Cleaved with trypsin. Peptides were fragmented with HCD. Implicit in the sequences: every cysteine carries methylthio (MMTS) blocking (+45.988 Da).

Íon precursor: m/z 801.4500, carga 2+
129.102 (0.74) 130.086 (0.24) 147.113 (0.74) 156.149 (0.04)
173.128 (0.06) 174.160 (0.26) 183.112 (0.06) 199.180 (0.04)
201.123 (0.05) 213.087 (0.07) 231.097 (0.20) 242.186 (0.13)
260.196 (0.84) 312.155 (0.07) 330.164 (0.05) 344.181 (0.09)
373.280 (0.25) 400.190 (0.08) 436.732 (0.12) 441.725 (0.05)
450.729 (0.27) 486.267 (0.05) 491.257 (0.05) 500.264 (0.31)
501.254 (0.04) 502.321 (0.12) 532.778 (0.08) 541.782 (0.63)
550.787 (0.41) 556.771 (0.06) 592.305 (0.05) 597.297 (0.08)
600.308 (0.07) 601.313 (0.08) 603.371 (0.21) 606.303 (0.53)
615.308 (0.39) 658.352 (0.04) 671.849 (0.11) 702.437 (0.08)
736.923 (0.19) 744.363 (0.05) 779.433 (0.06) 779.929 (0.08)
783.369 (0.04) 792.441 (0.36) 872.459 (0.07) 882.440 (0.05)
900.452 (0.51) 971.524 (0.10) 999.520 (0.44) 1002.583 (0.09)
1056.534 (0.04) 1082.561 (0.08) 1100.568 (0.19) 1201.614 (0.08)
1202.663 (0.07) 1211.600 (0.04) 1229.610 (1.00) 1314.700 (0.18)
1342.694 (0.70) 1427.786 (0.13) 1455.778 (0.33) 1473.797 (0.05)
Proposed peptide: EGGRTVGSGVVTEIIK
Match confidence: 99%
Modifications: none
Error: +4.4 ppm
Explained intensity: 90%
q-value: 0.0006
Fragment matches: [(129.102, "y1-H2O"), (130.086, "y1-NH3"), (147.113, "y1"), (173.128, "int(TV-CO)"), (183.112, "int(TV-H2O)"), (201.123, "int(TV)"), (213.087, "int(TE-H2O)"), (231.097, "int(TE)"), (242.186, "y2-H2O"), (260.196, "y2"), (312.155, "int(VTE-H2O)"), (330.164, "int(VTE)"), (344.181, "int(TEI)"), (373.280, "y3"), (400.190, "b4"), (441.725, "b10-H2O++"), (450.729, "b10++"), (491.257, "b11-H2O++"), (500.264, "b11++"), (502.321, "y4"), (541.782, "b12-H2O++"), (550.787, "b12++"), (600.308, "b6"), (603.371, "y5"), (606.303, "b13-H2O++"), (615.308, "b13++"), (671.849, "b14++"), (702.437, "y6"), (736.923, "y15++"), (744.363, "b8"), (783.369, "b9-H2O"), (792.441, "precursor-H2O++"), (872.459, "a10"), (882.440, "b10-H2O"), (900.452, "b10"), (971.524, "a11"), (999.520, "b11"), (1002.583, "y10"), (1082.561, "b12-H2O"), (1100.568, "b12"), (1201.614, "a13"), (1211.600, "b13-H2O"), (1229.610, "b13"), (1314.700, "a14"), (1342.694, "b14"), (1427.786, "a15"), (1455.778, "b15")]